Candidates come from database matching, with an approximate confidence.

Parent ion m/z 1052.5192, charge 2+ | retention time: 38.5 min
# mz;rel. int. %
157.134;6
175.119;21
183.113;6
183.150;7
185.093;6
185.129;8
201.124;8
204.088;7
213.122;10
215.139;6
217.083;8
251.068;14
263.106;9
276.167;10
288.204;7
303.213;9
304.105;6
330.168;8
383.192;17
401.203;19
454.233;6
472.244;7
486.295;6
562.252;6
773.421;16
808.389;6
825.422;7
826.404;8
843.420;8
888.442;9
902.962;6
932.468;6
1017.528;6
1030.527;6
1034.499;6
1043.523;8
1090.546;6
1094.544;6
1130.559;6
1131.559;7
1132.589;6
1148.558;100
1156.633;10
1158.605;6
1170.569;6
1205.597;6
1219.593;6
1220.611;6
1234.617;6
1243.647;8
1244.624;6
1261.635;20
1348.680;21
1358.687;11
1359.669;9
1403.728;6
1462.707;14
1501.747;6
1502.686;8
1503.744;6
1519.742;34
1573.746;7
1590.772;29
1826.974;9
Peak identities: a_2 at 157.134 | y_1 at 175.119 | int LS-H2O at 183.113 | b_2 at 185.129 | int LS at 201.124 | int SE at 217.083 | y_2 at 288.204 | int LSE at 330.168 | b_4-H2O at 383.192 | b_4 at 401.203 | y_6 at 773.421 | b_9-H2O at 825.422 | b_9-NH3 at 826.404 | b_9 at 843.420 | y_7 at 888.442 | parent-H2O++ at 1043.523 | y_9-H2O at 1130.559 | y_9-H2O isotope at 1131.559 | y_9 at 1148.558 | y_10-H2O at 1243.647 | y_10-NH3 at 1244.624 | y_10 at 1261.635 | y_11 at 1348.680 | y_12 at 1462.707 | y_13-H2O at 1501.747 | y_13 at 1519.742 | y_14-NH3 at 1573.746 | y_14 at 1590.772
Peptide: ALSEIAGNSLPYDNLEEIR
Posterior probability: 0.90
Theoretical neutral mass: 2103.0484 Da
Error: -11.7 ppm
Explained intensity: 62%
Bond coverage: 12 of 18
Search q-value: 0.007
Precursor neutral mass: 2103.024 Da

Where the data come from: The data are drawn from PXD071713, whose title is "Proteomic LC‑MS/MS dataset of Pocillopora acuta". Derived from Pocillopora acuta. Experimental condition: material: whole larvae (pool of 10); time: planula larva. enzyme=trypsin. Instrument: Q Exactive HF (fragmentation by HCD).